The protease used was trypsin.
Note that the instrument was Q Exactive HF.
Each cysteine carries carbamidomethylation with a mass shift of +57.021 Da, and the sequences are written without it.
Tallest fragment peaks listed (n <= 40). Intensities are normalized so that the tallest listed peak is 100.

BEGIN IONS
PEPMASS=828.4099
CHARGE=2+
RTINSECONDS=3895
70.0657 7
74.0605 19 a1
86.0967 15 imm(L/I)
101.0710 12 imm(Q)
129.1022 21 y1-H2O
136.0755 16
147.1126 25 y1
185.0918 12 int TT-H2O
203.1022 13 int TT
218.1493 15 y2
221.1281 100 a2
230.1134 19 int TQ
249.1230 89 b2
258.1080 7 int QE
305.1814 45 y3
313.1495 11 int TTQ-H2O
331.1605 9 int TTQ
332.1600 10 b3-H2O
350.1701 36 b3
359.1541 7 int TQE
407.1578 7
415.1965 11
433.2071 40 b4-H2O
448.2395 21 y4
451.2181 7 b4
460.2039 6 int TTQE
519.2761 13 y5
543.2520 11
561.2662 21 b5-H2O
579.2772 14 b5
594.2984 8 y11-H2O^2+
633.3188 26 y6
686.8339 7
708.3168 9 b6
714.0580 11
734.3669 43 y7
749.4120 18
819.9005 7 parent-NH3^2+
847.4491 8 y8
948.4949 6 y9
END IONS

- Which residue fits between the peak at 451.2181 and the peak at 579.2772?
  The interval measures 128.0591 and matches glutamine (Q), residue mass 128.0586.

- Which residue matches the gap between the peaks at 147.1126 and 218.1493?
  The spacing comes out at 71.0367. That corresponds to alanine (A), residue mass 71.0371.

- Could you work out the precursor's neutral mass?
  1654.805 Da, the result of (m/z minus 1.00728) times 2.

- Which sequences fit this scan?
  TFTTQETITNAE[Methyl]SAK (prob. 0.90)

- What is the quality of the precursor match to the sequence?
  Theoretical m/z 828.4098; mass error +0.2 ppm.

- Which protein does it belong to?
  Glucose-6-phosphate isomerase (CNAG_03916, J9VJ43), residues 217 to 231.